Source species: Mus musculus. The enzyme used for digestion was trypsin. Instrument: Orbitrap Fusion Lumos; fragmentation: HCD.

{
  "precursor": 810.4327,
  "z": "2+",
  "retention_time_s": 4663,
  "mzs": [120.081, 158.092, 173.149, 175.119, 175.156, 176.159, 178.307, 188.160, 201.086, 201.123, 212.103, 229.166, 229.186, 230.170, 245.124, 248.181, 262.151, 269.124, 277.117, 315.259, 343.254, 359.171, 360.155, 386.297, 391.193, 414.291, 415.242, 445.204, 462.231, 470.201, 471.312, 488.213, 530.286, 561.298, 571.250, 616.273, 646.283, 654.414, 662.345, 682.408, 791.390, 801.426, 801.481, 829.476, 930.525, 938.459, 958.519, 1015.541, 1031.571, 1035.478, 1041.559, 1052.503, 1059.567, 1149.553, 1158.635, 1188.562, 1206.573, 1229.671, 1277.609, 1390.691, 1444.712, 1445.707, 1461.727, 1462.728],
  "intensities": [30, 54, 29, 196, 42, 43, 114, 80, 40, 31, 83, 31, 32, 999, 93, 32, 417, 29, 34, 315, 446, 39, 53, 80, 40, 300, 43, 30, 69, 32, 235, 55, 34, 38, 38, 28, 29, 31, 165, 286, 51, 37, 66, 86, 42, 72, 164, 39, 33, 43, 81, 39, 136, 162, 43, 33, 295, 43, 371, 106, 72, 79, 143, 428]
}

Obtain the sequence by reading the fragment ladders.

The 2+ precursor at m/z 810.4327 corresponds to a neutral mass of 1618.851 Da.

The y series is read from the C-terminus and starts from water plus a proton (19.018):
y1 175.119: +156.101 = R
y2 262.151: +87.032 = S
y3 391.193: +129.042 = E
y4 462.231: +71.038 = A
y5 561.298: +99.067 = V
y6 662.345: +101.047 = T
y7 791.390: +129.045 = E
y8 938.459: +147.069 = F
y9 1052.503: +114.044 = N
y10 1149.553: +97.050 = P
y11 1206.573: +57.020 = G
y12 1277.609: +71.036 = A
What is left from the last y ion to MH+: 342.25 = L/I with the terminal +229.16

Reading from the N-terminal end, the b series starts at a proton (1.007):
b1 343.254: +342.247 = L/I with the terminal +229.16
b2 414.291: +71.037 = A
b3 471.312: +57.021 = G
b5 682.408: +211.096 = a gap (could be N + P, in either order)
b6 829.476: +147.068 = F
b7 958.519: +129.043 = E
b8 1059.567: +101.048 = T
b9 1158.635: +99.068 = V
b10 1229.671: +71.036 = A
What is left from the last b ion to MH+ less water: 372.18 = perhaps W + W

So the match is [+229.1629]-LAGPNFETVAESR, and its mass works out to 1618.852 Da. The steps do not tell L from I, so the letters chosen there are not shown by the ladders.

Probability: 99%
Labelled peaks: immonium F = 120.081; y1-NH3 = 158.092; y1 = 175.119; int. AE = 201.086; int. TV = 201.123; int. PN = 212.103; cleaved tag = 230.170; y2-NH3 = 245.124; y2 = 262.151; int. GPN = 269.124; int. FE = 277.117; a1 = 315.259; b1 = 343.254; int. PNF = 359.171; a2 = 386.297; y3 = 391.193; b2 = 414.291; y4-NH3 = 445.204; y4 = 462.231; b3 = 471.312; int. PNFE = 488.213; y5 = 561.298; a5 = 654.414; y6 = 662.345; b5 = 682.408; y7 = 791.390; prec-H2O 2+ = 801.426; a6 = 801.481; b6 = 829.476; a7 = 930.525; y8 = 938.459; b7 = 958.519; a8 = 1031.571; y9-NH3 = 1035.478; b8-H2O = 1041.559; y9 = 1052.503; b8 = 1059.567; y10 = 1149.553; b9 = 1158.635; y11-H2O = 1188.562; y11 = 1206.573; b10 = 1229.671; y12 = 1277.609